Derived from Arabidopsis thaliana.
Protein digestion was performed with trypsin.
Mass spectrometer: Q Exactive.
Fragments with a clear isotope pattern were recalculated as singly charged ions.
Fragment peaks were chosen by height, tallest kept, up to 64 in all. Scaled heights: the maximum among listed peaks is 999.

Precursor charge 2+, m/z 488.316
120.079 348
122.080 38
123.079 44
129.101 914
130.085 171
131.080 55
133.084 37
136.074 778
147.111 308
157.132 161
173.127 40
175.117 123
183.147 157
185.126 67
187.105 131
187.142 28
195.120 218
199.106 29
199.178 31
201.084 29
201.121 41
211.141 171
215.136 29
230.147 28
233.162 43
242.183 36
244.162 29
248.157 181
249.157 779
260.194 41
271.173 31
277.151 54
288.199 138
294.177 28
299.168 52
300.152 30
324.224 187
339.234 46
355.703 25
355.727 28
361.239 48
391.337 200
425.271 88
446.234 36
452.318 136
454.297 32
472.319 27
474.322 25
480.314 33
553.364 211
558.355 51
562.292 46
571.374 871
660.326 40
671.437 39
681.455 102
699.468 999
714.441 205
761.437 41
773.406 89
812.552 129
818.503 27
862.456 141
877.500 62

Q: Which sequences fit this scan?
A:
* YIKPLLTK	confident, 99%

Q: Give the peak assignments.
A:
147.111,y1
248.157,y2
361.239,y3
474.322,y4
571.374,y5
699.468,y6
812.552,y7
277.151,b2
129.101,y1-H2O
130.085,y1-NH3
230.147,y2-H2O
553.364,y5-H2O
681.455,y6-H2O
355.727,b6-H2O++
249.157,a2
183.147,internal PL-CO
187.142,internal LT-CO
211.141,internal PL
215.136,internal LT
242.183,internal IK
324.224,internal PLL
339.234,internal IKP
425.271,internal PLLT
452.318,internal IKPL
136.074,imm Y

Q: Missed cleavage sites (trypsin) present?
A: Count: 0.

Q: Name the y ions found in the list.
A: y1, y2, y3, y4, y5, y6 and y7.

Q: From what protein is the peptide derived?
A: N-terminal acetyltransferase A complex auxiliary subunit NAA15 (NAA15, Q8VZM1), residues 321 to 328 (not unique: other genes encoding it, 2).

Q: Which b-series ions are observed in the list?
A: b2.